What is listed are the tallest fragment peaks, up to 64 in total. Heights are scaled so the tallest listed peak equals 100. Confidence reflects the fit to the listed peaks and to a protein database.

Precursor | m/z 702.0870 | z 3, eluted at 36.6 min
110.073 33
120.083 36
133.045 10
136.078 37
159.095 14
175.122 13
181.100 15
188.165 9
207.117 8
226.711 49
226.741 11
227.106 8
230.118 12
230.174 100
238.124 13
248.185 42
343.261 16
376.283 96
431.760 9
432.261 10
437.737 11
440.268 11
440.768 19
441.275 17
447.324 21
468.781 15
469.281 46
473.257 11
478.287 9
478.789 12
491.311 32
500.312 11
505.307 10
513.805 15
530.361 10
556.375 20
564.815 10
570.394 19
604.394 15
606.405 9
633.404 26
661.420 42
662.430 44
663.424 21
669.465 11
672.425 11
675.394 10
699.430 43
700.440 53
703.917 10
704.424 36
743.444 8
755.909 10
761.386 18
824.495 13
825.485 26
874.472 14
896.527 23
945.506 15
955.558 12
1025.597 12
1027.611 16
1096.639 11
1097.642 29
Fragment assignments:
y1 +K(tmt)	376.283
y2 +D	491.311
y3 +L	604.394
y4 +G	661.420
y5 +Y	824.495
b1 +(tmt)-I	343.261
b3 +IN	570.394
b4 +E	699.430
b8	1025.597
b9 +A	1096.639
int. TGA	230.118
imm(Y)	136.078
whole tag	230.174
First choice: (tmt)-IINEPTGAAIAYGLDK(tmt) - very strong, 99%
Elemental formula: C90[13C]8H160N20[15N]2O28; Monoisotopic mass: 2103.1982 Da; Intensity explained: 33%; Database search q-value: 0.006; Residues the ladder does not order: I2-N3, P5-A8, I10-A11

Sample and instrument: Sample: Arabidopsis thaliana. The sample: material: whole seedlings. Protease used: trypsin. Measured on Q Exactive (HCD).